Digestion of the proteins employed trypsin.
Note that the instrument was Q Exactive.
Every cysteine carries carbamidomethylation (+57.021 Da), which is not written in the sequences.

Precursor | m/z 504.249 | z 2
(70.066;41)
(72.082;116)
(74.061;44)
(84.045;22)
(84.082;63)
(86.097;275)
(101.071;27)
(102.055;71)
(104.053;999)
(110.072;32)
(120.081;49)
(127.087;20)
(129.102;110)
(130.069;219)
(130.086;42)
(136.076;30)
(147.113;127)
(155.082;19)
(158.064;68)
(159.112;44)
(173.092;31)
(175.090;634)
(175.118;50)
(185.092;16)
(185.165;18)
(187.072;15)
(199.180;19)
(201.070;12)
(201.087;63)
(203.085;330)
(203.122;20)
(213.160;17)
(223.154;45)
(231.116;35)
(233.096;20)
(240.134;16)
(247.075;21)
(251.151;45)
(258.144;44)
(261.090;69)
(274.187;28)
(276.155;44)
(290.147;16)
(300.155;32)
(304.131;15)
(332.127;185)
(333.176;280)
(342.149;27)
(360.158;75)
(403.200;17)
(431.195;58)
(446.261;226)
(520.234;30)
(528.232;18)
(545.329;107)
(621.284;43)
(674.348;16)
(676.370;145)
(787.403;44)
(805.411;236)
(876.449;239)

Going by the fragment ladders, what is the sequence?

The 2+ precursor ion, m/z 504.249, has neutral mass 1006.483 Da.

y-ion ladder, read starting at the C-terminus, from H2O plus a proton (19.018):
y1 147.113: +128.095 = K
y2 276.155: +129.042 = E
y3 333.176: +57.021 = G
y4 446.261: +113.085 = L/I
y5 545.329: +99.068 = V
y6 676.370: +131.041 = M
y7 805.411: +129.041 = E
y8 876.449: +71.038 = A
From the final y ion to the full peptide (MH+): 131.04 = M

b-ion ladder, read starting at the N-terminus, from a single proton (1.007):
b2 203.085: +202.078 = a gap, perhaps A + M, or D + S, or T + T
b3 332.127: +129.042 = E

We match the spectrum to MAEMVIGEK, calculated mass 1006.483 Da. The masses do not tell L from I, so that choice is not read from the ladders.

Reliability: high, 99%
Identified fragments:
- Imm-V, 72.082
- Imm-E-H2O, 84.045
- Imm-K-NH3, 84.082
- Imm-L/I, 86.097
- Imm-E, 102.055
- Imm-M, 104.053
- y1-H2O, 129.102
- y1-NH3, 130.086
- y1, 147.113
- internal-AE-CO, 173.092
- a2, 175.090
- internal-VI-CO, 185.165
- internal-GE, 187.072
- internal-AE, 201.087
- b2, 203.085
- internal-MV-CO, 203.122
- internal-VI, 213.160
- internal-MV, 231.116
- internal-EM-CO, 233.096
- y2-H2O, 258.144
- internal-EM, 261.090
- y2, 276.155
- internal-IGE, 300.155
- a3, 304.131
- b3, 332.127
- y3, 333.176
- internal-EMV-H2O, 342.149
- internal-EMV, 360.158
- internal-AEMV, 431.195
- y4, 446.261
- y5, 545.329
- y6, 676.370
- y7-H2O, 787.403
- y7, 805.411
- y8, 876.449